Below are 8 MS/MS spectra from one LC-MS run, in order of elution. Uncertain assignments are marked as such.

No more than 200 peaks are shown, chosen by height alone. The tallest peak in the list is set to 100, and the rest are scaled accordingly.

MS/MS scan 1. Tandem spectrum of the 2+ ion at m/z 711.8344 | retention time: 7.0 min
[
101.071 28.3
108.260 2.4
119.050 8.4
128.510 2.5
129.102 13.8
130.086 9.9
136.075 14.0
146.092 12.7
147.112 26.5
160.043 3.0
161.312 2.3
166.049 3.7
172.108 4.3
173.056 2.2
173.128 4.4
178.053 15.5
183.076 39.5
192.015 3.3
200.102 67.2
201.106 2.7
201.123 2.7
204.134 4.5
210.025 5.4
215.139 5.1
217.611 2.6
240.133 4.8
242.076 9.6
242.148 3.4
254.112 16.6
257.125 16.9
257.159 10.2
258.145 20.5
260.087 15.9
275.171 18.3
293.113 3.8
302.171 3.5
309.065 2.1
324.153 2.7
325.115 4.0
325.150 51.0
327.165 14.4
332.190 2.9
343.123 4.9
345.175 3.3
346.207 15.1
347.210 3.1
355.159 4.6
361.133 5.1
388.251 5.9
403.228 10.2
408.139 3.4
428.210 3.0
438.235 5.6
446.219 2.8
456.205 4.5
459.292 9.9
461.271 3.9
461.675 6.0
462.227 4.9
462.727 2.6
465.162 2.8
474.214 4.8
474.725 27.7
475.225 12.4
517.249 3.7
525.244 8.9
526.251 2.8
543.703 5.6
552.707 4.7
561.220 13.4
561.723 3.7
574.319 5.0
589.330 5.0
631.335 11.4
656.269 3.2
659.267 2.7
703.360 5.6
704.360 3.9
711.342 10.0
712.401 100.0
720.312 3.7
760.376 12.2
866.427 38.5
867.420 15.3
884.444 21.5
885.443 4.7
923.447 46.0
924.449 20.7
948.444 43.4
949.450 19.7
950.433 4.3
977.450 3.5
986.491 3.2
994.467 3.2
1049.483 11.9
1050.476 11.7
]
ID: GDSITPM[+15.9949]DQSVQK isolated at M+1
P(correct): 99%
Taxon: Dictyostelium discoideum
Ions assigned: y8+ 948.44, immonium Q 101.07, y8++ 474.73, y1+ 147.11, y8-CH4SO+ 884.44, y2-NH3+ 258.15, y8+ 13C 949.45, y2+ 275.17, b3+ 260.09, y1-H2O+ 129.10, y8++ 13C 475.23, y9+ 1049.48, y2-H2O+ 257.16, y1-NH3+ 130.09, b3-H2O+ 242.08, y9++ 525.24, y5+ 589.33, b5+ 474.21, y8-CH4SO+ 13C 885.44, b4-H2O+ 355.16, b5-H2O+ 456.21, y4+ 461.27, internal-SIT 302.17, b2+ 173.06

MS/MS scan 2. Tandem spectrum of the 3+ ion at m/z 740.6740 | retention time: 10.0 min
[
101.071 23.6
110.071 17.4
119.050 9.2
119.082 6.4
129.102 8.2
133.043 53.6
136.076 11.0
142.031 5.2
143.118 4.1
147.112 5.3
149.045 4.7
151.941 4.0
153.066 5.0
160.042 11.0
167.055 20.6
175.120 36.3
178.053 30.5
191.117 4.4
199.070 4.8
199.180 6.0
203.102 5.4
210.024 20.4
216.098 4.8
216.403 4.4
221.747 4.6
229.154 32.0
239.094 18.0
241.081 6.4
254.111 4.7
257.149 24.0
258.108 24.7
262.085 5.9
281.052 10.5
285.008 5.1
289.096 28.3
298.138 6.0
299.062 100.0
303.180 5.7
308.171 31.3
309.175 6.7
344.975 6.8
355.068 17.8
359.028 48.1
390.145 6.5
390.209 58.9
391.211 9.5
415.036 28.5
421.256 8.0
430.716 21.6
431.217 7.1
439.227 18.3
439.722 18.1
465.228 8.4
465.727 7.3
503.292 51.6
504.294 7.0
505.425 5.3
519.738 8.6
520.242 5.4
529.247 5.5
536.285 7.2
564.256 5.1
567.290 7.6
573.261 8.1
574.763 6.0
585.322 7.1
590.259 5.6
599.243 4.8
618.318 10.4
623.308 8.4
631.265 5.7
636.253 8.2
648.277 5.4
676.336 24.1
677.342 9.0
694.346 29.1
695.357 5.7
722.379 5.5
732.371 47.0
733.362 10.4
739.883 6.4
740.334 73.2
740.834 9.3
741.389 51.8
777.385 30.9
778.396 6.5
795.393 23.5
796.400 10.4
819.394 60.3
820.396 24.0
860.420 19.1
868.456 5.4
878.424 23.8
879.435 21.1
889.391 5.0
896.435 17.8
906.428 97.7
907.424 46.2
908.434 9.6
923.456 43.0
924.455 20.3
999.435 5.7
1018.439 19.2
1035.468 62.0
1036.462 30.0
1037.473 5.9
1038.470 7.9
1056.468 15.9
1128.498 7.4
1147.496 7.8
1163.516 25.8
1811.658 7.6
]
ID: GLHIDSATTC[+57.0215]QESSNDLSQR isolated at M+1
P(correct): 99%
Taxon: Dictyostelium discoideum
Ions assigned: y8+ 906.43, parent+++ 740.33, y9+ 1035.47, y7+ 819.39, y3+ 390.21, immonium C(cam) 133.04, y4+ 503.29, y6+ 732.37, y8+ 13C 907.42, y1+ 175.12, b3+ 308.17, b8-H2O+ 777.39, b7+ 694.35, internal-C[+57.0215]Q 289.10, y10+ 1163.52, internal-QE 258.11, b7-H2O+ 676.34, y7+ 13C 820.40, b9-H2O+ 878.42, immonium Q 101.07, b8+ 795.39, y9-NH3+ 1018.44, b9-H2O++ 439.72, b9+ 896.44, immonium H 110.07, b10+ 1056.47, b8+ 13C 796.40, y5+ 618.32, y8+ 13C2 908.43, y3+ 13C 391.21, b7-H2O+ 13C 677.34, b10-H2O++ 519.74, b6+ 623.31, y10-H2O++ 573.26, b4+ 421.26, b10-H2O+ 1038.47, b5+ 536.29, y4+ 13C 504.29, b3+ 13C 309.18, internal-TC[+57.0215]Q 390.15, internal-TC[+57.0215] 262.09, y2+ 303.18, a9+ 868.46, b10-H2O++ 13C 520.24, b12-H2O++ 648.28, internal-TT 203.10, y8-NH3+ 889.39, internal-SQ 216.10, a2+ 143.12

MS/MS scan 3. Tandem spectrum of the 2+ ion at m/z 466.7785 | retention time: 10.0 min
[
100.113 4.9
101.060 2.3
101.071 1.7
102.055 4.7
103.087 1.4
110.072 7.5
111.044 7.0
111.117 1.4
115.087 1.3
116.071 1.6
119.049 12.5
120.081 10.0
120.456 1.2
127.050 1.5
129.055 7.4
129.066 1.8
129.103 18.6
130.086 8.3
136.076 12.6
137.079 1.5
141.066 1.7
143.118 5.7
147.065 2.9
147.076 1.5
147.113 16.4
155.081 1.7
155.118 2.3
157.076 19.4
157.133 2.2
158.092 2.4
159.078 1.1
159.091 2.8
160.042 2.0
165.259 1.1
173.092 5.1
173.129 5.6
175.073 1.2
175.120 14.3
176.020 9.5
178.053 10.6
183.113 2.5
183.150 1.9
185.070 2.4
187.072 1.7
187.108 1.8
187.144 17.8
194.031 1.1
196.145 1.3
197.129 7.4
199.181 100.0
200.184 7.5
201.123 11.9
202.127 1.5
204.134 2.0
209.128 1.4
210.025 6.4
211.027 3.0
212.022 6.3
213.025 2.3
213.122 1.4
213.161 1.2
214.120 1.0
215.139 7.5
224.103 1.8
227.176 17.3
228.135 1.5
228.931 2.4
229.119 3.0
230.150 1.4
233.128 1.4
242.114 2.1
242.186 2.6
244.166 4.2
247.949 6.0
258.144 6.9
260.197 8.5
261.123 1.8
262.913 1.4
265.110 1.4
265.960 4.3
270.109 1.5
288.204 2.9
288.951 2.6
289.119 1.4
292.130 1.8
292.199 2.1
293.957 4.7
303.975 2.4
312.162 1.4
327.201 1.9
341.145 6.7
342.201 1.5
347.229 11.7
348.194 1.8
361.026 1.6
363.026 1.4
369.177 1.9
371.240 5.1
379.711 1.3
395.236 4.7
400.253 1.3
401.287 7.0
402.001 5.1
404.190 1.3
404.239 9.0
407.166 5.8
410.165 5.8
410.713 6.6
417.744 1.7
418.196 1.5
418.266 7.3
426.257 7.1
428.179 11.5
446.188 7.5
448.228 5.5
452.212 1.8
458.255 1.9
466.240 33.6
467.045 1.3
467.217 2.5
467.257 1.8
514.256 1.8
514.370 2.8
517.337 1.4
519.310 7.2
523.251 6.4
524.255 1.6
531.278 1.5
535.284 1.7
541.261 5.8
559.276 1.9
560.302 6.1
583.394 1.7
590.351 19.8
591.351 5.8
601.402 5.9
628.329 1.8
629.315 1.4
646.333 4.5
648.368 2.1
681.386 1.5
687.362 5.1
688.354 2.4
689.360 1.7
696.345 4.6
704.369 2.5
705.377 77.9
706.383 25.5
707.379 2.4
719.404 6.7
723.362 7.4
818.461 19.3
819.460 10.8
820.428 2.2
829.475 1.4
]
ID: LLDATASIK isolated at M+1
P(correct): 99%
Taxon: Dictyostelium discoideum
Ions assigned: a2+ 199.18, y7+ 705.38, y7+ 13C 706.38, y6+ 590.35, y8+ 818.46, y1-H2O+ 129.10, b2+ 227.18, y1+ 147.11, y4-NH3++ 201.12, y3+ 347.23, y8+ 13C 819.46, y2+ 260.20, y1-NH3+ 130.09, a2+ 13C 200.18, y4+ 418.27, y5+ 519.31, y6+ 13C 591.35, y7-H2O+ 687.36, internal-AT 173.09, internal-LD 229.12, y2-H2O+ 242.19, y7-NH3+ 688.35, internal-DA 187.07, internal-AS-H2O 141.07, y7-NH3+ 13C 689.36, internal-AT-H2O 155.08, b3+ 342.20, y4-H2O+ 400.25, internal-AS 159.08

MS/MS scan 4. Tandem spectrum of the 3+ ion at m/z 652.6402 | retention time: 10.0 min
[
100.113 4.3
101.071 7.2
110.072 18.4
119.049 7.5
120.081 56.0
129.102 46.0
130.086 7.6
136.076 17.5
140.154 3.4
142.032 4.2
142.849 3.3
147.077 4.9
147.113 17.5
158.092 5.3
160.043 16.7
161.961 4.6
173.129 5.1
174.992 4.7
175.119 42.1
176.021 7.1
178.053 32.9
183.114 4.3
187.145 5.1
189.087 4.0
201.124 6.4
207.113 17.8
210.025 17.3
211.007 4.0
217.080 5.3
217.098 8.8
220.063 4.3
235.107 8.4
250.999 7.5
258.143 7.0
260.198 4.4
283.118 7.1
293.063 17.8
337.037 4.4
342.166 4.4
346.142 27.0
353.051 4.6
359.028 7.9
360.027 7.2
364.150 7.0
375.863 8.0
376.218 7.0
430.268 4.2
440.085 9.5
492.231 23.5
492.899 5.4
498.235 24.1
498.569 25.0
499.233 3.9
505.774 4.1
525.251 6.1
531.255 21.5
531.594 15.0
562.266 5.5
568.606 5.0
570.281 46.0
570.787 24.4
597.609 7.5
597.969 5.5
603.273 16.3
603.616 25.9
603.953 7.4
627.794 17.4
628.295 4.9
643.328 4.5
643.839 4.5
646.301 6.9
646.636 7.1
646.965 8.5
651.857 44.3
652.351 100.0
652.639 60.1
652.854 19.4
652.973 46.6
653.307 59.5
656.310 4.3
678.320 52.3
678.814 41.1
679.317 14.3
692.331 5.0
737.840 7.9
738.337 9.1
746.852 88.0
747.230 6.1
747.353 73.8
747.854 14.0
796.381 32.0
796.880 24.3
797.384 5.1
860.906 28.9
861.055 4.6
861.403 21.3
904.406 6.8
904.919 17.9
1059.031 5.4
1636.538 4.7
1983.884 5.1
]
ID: FSEVHTDYQRPTGFDR isolated at M+1
P(correct): 99%
Taxon: Dictyostelium discoideum
Ions assigned: y12++ 746.85, y12++ 13C 747.35, immonium F 120.08, y11++ 678.32, y9++ 570.28, y1+ 175.12, y13++ 796.38, y14++ 860.91, b3-H2O+ 346.14, y9++ 13C 570.79, y13++ 13C 796.88, y13+++ 531.26, y14++ 13C 861.40, immonium H 110.07, a2+ 207.11, immonium Y 136.08, y10++ 627.79, y13+++ 13C 531.59, y12++ 13C2 747.85, y12-NH3++ 738.34, b2-H2O+ 217.10, parent-H2O+++ 13C2 646.97, b2+ 235.11, y12-H2O++ 737.84, immonium Q 101.07, parent-H2O+++ 13C 646.64, b3+ 364.15, parent-H2O+++ 646.30, y15++ 904.41, internal-SE 217.08, y1-NH3+ 158.09, y13++ 13C2 797.38, y6+ 692.33, y10++ 13C 628.30, b6-H2O++ 342.17, internal-SE-CO 189.09

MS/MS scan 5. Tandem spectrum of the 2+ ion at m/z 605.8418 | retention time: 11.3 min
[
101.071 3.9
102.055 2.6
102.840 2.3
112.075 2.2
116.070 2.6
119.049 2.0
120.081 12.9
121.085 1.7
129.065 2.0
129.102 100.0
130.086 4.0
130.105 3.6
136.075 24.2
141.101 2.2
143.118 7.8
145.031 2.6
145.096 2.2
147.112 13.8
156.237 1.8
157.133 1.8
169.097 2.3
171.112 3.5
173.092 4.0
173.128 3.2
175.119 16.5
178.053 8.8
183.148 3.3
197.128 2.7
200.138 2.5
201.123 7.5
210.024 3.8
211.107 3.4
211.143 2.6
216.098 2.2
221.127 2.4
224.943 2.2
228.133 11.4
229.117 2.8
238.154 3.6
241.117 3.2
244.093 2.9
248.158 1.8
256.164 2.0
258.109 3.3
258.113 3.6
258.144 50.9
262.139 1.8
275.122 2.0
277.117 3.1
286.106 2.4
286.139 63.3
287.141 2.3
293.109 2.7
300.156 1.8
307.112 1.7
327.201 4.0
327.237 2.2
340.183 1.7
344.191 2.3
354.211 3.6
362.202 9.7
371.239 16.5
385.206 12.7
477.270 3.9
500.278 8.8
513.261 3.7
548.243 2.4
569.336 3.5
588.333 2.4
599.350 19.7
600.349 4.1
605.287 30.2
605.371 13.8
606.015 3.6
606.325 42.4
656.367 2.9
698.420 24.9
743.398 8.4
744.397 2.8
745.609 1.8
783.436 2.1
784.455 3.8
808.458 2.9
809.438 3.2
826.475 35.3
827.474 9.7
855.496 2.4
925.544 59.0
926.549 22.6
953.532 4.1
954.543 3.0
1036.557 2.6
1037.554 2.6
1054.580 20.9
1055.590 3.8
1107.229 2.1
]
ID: [+57.0215]-VEVQVVEPVR
P(correct): 85%
Taxon: Dictyostelium discoideum
Ions assigned: a1+ 129.10, b2+ 286.14, y8+ 925.54, a2+ 258.14, y7+ 826.48, y6+ 698.42, y8+ 13C 926.55, y9+ 1054.58, y5+ 599.35, y1+ 175.12, y3+ 371.24, b3+ 385.21, internal-VQ 228.13, y7+ 13C 827.47, y4+ 500.28, internal-EV-CO 201.12, y5+ 13C 600.35, internal-VQV 327.20, immonium Q 101.07, y9+ 13C 1055.59, b4+ 513.26, a1+ 13C 130.11, y3-NH3+ 354.21, internal-EV-H2O 211.11, y7-NH3+ 809.44, y7-H2O+ 808.46, internal-EV 229.12, internal-PV 197.13, immonium E 102.06, y9-NH3+ 1037.55, b9+ 1036.56, internal-VQ-CO 200.14, b2+ 13C 287.14

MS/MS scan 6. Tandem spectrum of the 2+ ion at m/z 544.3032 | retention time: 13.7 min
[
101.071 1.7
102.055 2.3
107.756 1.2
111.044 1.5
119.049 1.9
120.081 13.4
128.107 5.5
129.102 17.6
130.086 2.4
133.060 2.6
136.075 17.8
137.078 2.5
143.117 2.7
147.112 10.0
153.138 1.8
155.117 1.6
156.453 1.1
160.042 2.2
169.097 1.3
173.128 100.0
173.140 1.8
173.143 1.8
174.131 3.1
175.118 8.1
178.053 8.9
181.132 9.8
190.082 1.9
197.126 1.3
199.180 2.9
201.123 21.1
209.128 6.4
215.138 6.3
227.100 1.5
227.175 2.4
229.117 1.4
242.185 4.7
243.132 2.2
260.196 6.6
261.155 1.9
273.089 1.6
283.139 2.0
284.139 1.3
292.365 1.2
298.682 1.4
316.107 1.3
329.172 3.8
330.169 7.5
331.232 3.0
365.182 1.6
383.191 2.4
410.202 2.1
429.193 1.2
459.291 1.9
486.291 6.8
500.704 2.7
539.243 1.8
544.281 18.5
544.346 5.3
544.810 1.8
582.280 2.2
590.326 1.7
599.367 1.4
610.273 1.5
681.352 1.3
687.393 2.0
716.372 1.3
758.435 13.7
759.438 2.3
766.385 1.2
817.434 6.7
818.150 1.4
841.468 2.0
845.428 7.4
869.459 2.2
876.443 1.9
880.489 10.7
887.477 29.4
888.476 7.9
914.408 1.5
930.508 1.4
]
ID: SIEAS[+27.9949]LQAIK
P(correct): 85%
Taxon: Dictyostelium discoideum
Ions assigned: a2+ 173.13, y8+ 887.48, b2+ 201.12, y1-H2O+ 129.10, y7+ 758.44, y1+ 147.11, y8+ 13C 888.48, b3+ 330.17, y2+ 260.20, internal-IE-CO 215.14, y2-H2O+ 242.19, a2+ 13C 174.13, y3+ 331.23, y1-NH3+ 130.09, b4-H2O+ 383.19, y7+ 13C 759.44, immonium E 102.06, y8-H2O+ 869.46, internal-IE 243.13, y6+ 687.39, y4+ 459.29, immonium Q 101.07, internal-S[+27.9949]L 229.12, internal-IEAS[+27.9949] 429.19

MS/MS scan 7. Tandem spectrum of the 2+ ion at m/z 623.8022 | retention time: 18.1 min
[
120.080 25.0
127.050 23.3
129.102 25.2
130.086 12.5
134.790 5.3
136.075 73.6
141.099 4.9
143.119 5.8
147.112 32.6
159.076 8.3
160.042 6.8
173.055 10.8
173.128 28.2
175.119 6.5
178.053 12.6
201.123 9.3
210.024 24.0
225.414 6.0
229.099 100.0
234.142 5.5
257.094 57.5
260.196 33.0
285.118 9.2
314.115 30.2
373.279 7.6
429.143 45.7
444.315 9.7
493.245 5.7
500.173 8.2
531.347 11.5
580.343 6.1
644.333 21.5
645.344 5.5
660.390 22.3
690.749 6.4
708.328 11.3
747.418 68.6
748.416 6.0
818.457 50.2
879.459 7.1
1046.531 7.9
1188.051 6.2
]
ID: C[+39.9949]IGDASESALLK
P(correct): 75%
Ions assigned: a2+ 229.10, y7+ 747.42, b2+ 257.09, y8+ 818.46, b4+ 429.14, y2+ 260.20, y1+ 147.11, b3+ 314.12, y1-H2O+ 129.10, y6+ 660.39, y1-NH3+ 130.09, y5+ 531.35, internal-GD 173.06, y4+ 444.32, internal-AS 159.08, b5+ 500.17, y3+ 373.28, y7+ 13C 748.42

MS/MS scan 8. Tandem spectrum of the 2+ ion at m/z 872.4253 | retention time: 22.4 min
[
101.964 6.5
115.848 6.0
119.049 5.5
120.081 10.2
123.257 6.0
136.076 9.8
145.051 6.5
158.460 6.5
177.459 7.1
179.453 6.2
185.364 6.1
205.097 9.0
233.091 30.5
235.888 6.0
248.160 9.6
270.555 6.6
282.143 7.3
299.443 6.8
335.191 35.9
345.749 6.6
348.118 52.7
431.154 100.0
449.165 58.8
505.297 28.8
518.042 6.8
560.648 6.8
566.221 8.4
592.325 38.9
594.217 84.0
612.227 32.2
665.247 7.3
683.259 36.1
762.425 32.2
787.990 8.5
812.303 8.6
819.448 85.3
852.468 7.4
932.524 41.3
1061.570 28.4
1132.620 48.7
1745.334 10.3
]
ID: [+27.9949]-GFDTYAELGGLSGLSTK
P(correct): 90%
Taxon: Dictyostelium discoideum
Ions assigned: b4-H2O+ 431.15, y9+ 819.45, b5-H2O+ 594.22, b4+ 449.17, b3+ 348.12, y12+ 1132.62, y10+ 932.52, y6+ 592.33, b6+ 683.26, y3+ 335.19, b5+ 612.23, y8+ 762.43, b2+ 233.09, y5+ 505.30, y11+ 1061.57, immonium F 120.08, immonium Y 136.08, y2+ 248.16, a2+ 205.10, b7+ 812.30, b6-H2O+ 665.25

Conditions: The study covers Dictyostelium discoideum and Salmonella enterica subsp. enterica serovar Typhimurium str. 14028S. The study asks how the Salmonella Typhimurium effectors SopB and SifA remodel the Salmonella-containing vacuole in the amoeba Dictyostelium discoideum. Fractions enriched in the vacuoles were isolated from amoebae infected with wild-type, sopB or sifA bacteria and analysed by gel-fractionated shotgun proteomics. The sample: fraction: gel slice 1. The proteins were cleaved with trypsin. Mass spectrometer: Q Exactive. Fragmentation method: HCD.